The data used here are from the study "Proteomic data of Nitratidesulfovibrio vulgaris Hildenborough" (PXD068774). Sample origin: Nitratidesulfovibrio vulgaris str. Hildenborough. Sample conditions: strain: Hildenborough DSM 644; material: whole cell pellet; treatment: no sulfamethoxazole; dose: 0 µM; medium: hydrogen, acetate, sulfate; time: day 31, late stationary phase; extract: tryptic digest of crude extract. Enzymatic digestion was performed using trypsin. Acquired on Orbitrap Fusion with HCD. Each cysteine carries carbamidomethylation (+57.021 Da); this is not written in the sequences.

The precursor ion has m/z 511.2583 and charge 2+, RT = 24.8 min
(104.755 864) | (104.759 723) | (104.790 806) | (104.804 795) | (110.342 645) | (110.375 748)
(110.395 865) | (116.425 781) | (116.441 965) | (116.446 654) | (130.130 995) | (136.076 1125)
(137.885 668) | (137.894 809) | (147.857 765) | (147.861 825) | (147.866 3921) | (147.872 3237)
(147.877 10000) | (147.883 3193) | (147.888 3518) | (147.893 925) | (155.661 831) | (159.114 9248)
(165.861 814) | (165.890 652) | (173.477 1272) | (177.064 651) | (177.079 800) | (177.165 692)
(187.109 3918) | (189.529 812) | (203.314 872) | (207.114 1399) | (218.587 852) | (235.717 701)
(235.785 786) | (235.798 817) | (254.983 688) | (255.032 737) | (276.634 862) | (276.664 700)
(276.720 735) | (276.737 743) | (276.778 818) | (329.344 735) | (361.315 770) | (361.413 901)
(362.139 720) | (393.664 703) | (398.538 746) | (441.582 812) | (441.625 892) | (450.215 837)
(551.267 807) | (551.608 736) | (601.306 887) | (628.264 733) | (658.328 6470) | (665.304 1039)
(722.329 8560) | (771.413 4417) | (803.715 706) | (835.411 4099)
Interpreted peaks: {"y3 +M(+15.99)QR": 450.22, "y4 +T": 551.27, "y5 +N": 665.30, "y6 +G": 722.33, "y7 +I": 835.41, "b2 +SV": 187.11, "y5-CH4SO": 601.31, "y6-CH4SO": 658.33, "y7-CH4SO": 771.41, "a2": 159.11}
Match: SVIGNTM(+15.99)QR [0.99]
Monoisotopic mass: 1020.5022 Da
Backbone bonds with an ion: 5 of 8
Order not shown by the fragments: S1-V2, M7-R9